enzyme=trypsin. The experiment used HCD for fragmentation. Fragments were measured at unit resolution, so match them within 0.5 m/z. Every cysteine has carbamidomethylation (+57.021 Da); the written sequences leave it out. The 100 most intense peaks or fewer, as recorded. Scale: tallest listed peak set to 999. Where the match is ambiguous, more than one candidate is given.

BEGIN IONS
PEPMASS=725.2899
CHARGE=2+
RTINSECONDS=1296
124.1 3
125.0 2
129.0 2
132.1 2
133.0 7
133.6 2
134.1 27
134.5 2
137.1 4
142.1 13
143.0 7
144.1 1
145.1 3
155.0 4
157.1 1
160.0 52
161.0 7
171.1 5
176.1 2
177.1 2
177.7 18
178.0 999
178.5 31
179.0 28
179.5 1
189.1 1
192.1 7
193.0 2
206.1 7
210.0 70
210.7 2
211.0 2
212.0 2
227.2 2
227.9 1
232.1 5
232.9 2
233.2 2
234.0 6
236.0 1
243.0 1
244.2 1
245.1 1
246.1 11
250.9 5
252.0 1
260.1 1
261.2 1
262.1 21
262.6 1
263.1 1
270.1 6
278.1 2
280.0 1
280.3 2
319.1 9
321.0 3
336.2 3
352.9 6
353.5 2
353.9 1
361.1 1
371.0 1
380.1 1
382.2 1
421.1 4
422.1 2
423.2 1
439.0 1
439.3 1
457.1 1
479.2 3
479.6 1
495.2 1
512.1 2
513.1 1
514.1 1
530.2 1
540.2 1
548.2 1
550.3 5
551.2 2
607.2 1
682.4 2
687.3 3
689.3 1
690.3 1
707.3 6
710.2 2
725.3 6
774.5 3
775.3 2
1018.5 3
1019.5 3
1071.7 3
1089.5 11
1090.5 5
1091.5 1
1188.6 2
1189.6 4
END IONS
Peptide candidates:
1. TCVADESHAGCDK | 60%
2. another sequence or form | 40%
Labelled peaks: -